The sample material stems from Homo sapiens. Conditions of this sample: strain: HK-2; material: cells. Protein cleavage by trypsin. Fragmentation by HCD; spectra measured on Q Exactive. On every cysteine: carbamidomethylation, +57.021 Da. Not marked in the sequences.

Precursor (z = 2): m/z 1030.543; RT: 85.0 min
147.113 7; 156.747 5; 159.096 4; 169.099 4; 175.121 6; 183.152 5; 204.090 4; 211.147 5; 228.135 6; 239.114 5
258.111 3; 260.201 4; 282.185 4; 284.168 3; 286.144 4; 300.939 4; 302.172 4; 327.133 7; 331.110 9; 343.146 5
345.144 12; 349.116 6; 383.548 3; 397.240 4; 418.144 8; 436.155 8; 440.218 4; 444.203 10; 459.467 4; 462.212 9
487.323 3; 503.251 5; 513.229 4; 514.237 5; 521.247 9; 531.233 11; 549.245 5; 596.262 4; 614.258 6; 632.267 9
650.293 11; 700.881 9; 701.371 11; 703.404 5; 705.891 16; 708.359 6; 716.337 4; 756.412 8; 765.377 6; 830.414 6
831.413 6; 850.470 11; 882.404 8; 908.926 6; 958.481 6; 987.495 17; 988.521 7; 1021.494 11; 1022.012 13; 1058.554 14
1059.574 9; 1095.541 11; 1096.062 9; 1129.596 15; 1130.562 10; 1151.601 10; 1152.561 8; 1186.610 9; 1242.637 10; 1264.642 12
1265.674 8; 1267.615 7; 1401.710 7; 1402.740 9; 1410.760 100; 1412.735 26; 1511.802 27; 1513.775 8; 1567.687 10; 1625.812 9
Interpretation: STCSLTPALAAHFSENLIK (prob. 99%)
Formula: C90H146N24O29S; Monoisotopic mass: 2059.0408 Da; Intensity explained: 40%; Bond coverage: 11 of 18; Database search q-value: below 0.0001; Protein: WW domain-containing adapter protein with coiled-coil (WAC, Q9BTA9); Residues: 551-569; Protein's organism: Homo sapiens; Order not shown by the fragments: S1-C3, P7-L9, A11-H12, S14-E15, N16-L17
Matched peaks:
147.113: y1
260.201: y2
302.172: internal SLT
331.110: b3-H2O
349.116: b3
418.144: b4-H2O
436.155: b4
487.323: y4
531.233: b5-H2O
632.267: b6-H2O
650.293: b6
703.404: y6
705.891: y13++
756.412: y14++
850.470: y7
1022.012: prec-NH3++
1058.554: y9
1129.596: y10
1410.760: y13
1511.802: y14